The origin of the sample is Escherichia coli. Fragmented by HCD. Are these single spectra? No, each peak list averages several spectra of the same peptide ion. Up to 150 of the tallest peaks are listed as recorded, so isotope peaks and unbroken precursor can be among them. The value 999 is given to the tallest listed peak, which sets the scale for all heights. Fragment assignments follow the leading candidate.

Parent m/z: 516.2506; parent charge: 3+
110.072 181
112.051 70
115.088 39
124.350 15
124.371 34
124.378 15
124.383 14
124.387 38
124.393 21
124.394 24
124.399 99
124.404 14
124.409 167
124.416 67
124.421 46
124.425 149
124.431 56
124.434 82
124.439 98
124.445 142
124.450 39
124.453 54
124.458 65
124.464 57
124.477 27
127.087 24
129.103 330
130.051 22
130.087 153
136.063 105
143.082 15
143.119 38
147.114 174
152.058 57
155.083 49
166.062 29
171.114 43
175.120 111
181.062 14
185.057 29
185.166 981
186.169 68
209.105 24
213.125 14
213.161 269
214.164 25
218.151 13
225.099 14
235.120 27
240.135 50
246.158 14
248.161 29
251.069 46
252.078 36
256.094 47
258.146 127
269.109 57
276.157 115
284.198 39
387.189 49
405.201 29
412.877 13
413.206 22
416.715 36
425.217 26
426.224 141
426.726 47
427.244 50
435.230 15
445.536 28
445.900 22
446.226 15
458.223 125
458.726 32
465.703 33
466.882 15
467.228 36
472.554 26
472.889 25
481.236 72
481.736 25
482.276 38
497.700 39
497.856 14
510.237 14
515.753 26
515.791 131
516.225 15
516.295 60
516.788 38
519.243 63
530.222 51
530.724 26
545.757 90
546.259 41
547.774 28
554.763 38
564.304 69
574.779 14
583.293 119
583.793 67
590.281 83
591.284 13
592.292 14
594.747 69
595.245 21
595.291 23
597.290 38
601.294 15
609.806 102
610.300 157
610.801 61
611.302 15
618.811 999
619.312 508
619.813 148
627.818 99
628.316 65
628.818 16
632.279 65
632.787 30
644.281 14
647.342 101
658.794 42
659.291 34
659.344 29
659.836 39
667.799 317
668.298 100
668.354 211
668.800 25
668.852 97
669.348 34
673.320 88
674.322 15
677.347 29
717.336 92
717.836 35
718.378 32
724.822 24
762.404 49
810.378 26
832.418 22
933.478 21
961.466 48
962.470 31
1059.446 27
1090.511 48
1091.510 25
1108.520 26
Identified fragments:
147.114: y1
276.157: y2
405.201: y3
519.243: y4
590.281: y5
632.279: y10 2+
667.799: y11 2+
445.536: y11 3+
717.336: y12 2+
213.161: b2
284.198: b3
129.103: y1-H2O
130.087: y1-NH3
258.146: y2-H2O
387.189: y3-H2O
673.320: y6-H2O
658.794: y11-H2O 2+
185.166: a2
427.244: int. AAQR
110.072: immonium H
186.169: a2 M+1
214.164: b2 M+1
591.284: y5 M+1
632.787: y10 2+ M+1
659.291: y11-H2O 2+ M+1
668.298: y11 2+ M+1
668.800: y11 2+ M+2
674.322: y6-H2O M+1
717.836: y12 2+ M+1
Putative peptide: LVAAQRH[Phospho]TANEEK
Confidence: very high, 99%
PTMs: phosphorylation on H7
Calculated mass: 1545.7301 Da
Intensity explained: 33%
Bonds covered: 8 of 12
Organism: Escherichia coli
Stretches of unproven order: A4-T8